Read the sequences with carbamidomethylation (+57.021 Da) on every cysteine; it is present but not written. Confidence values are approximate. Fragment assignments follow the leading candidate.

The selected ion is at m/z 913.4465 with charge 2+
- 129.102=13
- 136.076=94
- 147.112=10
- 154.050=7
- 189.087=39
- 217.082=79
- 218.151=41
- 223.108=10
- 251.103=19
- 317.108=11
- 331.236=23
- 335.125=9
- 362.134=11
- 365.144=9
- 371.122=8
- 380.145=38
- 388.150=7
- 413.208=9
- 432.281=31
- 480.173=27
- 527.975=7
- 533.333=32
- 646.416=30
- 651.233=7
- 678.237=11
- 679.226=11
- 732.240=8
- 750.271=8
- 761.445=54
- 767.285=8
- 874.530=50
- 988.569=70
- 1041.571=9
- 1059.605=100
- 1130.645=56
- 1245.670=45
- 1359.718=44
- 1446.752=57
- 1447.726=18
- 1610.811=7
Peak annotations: y1 (147.112); y2 (218.151); y3 (331.236); y4 (432.281); y5 (533.333); y6 (646.416); y7 (761.445); y8 (874.530); y9 (988.569); y10 (1059.605); y11 (1130.645); y12 (1245.670); y13 (1359.718); y14 (1446.752); b2 (217.082); b3 (380.145); b7 (767.285); y1-H2O (129.102); b3-H2O (362.134); b6-H2O (678.237); b6-NH3 (679.226); b7-NH3 (750.271); a2 (189.087); int YS-CO (223.108); int YS (251.103); int SND (317.108); int YSN (365.144); int SNDA (388.150); int YSND (480.173); Y immonium (136.076)
Interpretation: SEYSNDAANLDLTTIAK, 99%
Chemical formula: C77H124N20O31
Matched intensity: 92%
Bonds covered: 15 of 16
Source protein: 4-hydroxy-3-methylbut-2-enyl diphosphate reductase (ispH, B0MJ43)
Precursor neutral mass: 1824.878 Da
Residues the ladder does not order: S1-E2

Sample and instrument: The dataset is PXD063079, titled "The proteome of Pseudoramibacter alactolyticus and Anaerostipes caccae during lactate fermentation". The study covers Anaerostipes caccae and Pseudoramibacter alactolyticus. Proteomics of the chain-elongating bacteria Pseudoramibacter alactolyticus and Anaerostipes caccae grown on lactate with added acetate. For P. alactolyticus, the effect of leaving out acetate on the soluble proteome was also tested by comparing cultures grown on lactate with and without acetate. Sample details: material: cells; time: mid-exponential phase. Digested with trypsin. MS/MS on Q Exactive, fragmentation by HCD.